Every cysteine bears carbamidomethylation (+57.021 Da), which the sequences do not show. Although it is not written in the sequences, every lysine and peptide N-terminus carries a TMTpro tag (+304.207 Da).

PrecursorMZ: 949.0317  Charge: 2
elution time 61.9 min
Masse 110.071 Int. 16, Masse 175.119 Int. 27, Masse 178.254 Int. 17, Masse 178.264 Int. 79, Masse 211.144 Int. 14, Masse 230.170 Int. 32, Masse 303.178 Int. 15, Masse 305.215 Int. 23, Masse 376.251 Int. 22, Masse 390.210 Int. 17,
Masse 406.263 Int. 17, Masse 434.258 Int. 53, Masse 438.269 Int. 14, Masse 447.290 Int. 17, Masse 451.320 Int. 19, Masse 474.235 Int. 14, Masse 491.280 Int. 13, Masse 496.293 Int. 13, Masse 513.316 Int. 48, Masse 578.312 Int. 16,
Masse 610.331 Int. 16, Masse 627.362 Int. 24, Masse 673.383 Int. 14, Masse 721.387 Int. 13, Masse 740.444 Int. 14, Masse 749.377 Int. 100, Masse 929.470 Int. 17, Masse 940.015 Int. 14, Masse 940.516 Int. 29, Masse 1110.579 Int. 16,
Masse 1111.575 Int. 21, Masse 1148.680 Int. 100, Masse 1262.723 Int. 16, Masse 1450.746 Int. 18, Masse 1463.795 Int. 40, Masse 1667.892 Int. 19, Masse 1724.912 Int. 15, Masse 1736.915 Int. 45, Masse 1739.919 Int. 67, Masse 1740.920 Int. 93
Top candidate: EGSGNPTPLINPLAGR
Estimated confidence: almost certain
Other candidates: nothing close
PTMs: only the fixed ones; Chemical formula: C76[13C]7H138N22[15N]2O26; Theoretical neutral mass: 1896.0390 Da; Precursor mass error: +5.2 ppm; Share of listed intensity explained: 53%; Species: Mus musculus; Observed mass: 1896.049 Da; Stretches of unproven order: P6-L9, P12-L13, A14-G15
Assigned peaks:
  175.12 y1
  211.14 internal-PL
  303.18 y3
  305.22 whole tag
  406.26 a1
  434.26 b1
  438.27 internal-PLIN
  491.28 b2
  496.29 y5-NH3
  513.32 y5
  578.31 b3
  610.33 y6-NH3
  627.36 y6
  740.44 y7
  749.38 b5
  929.47 b7-H2O
  940.02 precursor-H2O^2+
  940.52 precursor-NH3^2+
  1148.68 y11
  1262.72 y12
  1463.80 y15

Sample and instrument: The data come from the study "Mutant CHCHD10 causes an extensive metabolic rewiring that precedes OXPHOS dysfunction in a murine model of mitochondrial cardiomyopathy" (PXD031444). Source species: Mus musculus. Sample conditions: material: heart. Protein cleavage by trypsin. Data were collected with HCD fragmentation on Orbitrap Fusion Lumos.